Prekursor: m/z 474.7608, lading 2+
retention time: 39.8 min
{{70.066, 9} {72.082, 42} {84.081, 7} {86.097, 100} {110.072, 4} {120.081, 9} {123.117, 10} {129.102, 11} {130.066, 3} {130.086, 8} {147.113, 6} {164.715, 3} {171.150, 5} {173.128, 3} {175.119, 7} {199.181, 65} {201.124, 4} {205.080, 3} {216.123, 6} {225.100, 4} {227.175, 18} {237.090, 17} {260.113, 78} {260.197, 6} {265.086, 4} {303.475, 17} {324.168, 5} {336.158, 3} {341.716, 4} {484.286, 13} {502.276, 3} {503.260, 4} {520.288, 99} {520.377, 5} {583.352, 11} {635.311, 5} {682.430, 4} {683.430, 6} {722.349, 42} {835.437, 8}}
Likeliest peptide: LLSDPTFR
Probability correct: 99%
Monoisotopic mass: 947.5076 Da | Matched intensity: 57% | Cleavages seen: 5 of 7 | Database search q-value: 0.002 | Precursor neutral mass: 947.507 Da | Order taken from the database: P5-F7
Peak identities:
| m/z | ion |
|---|---|
| 70.07 | immonium P |
| 86.10 | immonium L/I |
| 120.08 | immonium F |
| 173.13 | int. LS-CO |
| 175.12 | y1 |
| 199.18 | a2 |
| 201.12 | int. LS |
| 227.18 | b2 |
| 502.28 | y4-H2O |
| 503.26 | y4-NH3 |
| 520.29 | y4 |
| 635.31 | y5 |
| 722.35 | y6 |
| 835.44 | y7 |

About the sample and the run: The sample material stems from Drosophila melanogaster. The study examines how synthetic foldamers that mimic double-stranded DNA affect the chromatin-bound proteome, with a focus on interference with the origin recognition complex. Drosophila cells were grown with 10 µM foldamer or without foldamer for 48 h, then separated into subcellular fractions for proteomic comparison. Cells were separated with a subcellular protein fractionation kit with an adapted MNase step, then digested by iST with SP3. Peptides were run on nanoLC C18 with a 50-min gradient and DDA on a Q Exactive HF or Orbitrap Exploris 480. Sample conditions: material: cultured cells; medium: Schneider's Drosophila medium; time: 48 h. Cleaved with trypsin. Acquired on Q Exactive HF with HCD.